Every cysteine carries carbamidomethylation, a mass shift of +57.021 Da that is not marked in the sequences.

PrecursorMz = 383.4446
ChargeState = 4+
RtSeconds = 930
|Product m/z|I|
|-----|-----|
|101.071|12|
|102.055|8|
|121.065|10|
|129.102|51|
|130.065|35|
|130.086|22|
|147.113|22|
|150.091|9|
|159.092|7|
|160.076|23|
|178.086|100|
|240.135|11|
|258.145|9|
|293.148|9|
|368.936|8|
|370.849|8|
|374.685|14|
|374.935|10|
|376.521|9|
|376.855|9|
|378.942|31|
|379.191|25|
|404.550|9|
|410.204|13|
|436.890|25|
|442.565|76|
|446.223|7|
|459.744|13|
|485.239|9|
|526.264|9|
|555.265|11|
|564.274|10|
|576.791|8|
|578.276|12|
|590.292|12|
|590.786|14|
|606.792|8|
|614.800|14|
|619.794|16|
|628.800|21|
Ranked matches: {"[Acetyl]-YNRHAREWTQK": "high"}
Modified residues: acetylation on the N-terminus | Molecular formula: C67H99N23O19 | Calculated monoisotopic mass: 1529.7488 Da | Mass error: +0.3 ppm | Organism: Homo sapiens | Order not shown by the fragments: R3-H4, A5-E7
Annotated peaks:
imm. Q 101.071
imm. E 102.055
y1-18 129.102
y1-17 130.086
y1 147.113
imm. W 159.092
a1 178.086
y2-17 258.145
precursor-18^4+ 378.942
precursor-17^4+ 379.191
y9^3+ 404.550
y10^3+ 442.565
y7^2+ 459.744
b7^2+ 485.239
b8^2+ 578.276
b9-18^2+ 619.794
b9^2+ 628.800

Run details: The analysed material came from Homo sapiens. Protease for the digest: trypsin. The fragmentation method was HCD.